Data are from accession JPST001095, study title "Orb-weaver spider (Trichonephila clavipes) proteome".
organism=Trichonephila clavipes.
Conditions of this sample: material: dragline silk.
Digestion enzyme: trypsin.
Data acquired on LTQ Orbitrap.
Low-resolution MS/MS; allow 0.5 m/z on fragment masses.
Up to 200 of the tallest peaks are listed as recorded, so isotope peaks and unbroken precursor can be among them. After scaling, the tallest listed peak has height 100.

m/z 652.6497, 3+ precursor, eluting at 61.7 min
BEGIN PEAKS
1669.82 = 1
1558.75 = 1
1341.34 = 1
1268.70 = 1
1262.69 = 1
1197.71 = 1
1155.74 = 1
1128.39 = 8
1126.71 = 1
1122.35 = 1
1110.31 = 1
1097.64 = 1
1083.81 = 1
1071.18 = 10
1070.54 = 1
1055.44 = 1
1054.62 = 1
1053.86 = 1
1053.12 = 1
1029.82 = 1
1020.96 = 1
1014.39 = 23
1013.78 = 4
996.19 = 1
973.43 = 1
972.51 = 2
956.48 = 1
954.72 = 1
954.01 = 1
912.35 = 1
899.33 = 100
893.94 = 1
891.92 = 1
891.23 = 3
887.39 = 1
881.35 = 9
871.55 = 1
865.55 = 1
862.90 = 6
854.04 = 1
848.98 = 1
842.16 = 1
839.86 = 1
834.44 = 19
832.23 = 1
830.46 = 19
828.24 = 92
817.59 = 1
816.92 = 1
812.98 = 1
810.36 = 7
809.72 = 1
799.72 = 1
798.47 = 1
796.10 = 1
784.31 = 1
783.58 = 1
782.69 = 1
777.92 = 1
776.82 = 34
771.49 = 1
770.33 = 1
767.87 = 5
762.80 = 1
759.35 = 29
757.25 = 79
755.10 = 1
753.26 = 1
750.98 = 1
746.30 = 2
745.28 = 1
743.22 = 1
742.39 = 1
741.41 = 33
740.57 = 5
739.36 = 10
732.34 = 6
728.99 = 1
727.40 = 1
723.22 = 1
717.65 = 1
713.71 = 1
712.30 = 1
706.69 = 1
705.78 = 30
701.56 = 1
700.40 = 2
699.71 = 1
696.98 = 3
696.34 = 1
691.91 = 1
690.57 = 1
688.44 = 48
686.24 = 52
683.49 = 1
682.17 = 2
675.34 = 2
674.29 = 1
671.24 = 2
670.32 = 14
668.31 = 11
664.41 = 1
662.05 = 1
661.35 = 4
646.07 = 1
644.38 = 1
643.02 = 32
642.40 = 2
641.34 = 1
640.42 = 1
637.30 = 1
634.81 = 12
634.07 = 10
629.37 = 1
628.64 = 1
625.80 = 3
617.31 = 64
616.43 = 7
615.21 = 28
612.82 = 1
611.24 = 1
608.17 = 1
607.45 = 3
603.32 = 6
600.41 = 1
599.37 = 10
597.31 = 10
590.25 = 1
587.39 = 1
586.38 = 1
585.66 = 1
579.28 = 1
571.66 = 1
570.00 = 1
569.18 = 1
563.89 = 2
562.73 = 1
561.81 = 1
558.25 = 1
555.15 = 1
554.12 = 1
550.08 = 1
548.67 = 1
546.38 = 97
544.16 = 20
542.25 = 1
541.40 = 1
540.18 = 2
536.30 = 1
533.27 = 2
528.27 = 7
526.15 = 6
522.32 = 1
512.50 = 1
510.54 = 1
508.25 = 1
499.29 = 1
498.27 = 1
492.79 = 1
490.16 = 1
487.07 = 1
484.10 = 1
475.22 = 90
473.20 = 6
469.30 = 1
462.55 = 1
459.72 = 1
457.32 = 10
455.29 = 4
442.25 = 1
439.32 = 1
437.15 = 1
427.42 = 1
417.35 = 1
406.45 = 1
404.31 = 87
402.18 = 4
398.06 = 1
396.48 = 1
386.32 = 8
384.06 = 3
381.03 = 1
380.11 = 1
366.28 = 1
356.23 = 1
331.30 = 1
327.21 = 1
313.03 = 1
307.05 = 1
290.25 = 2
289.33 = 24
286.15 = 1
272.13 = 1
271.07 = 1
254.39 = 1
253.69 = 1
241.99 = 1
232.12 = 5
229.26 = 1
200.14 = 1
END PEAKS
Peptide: AAAAAADGGRGDAAAAAAAADGGR (confident)
PTMs: none; Matched intensity: 50%; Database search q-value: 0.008; Neutral mass: 1954.927 Da
Marked peaks: 232.12 y2, 289.33 y3, 386.32 y4-H2O, 404.31 y4, 457.32 y5-H2O, 475.22 y5, 544.16 y13^2+, 546.38 y6, 599.37 b8 or b15^2+, 617.31 y7, 625.80 b16-H2O^2+, 634.81 b16^2+, 661.35 b17-H2O^2+, 688.44 y8, 696.98 b18-H2O^2+, 705.78 b18^2+, 732.34 b19-H2O^2+, 741.41 b19^2+, 759.35 y9, 767.87 b20-H2O^2+, 776.82 b20^2+, 830.46 y10, 834.44 b21^2+, 972.51 y12, 973.43 y12 iso1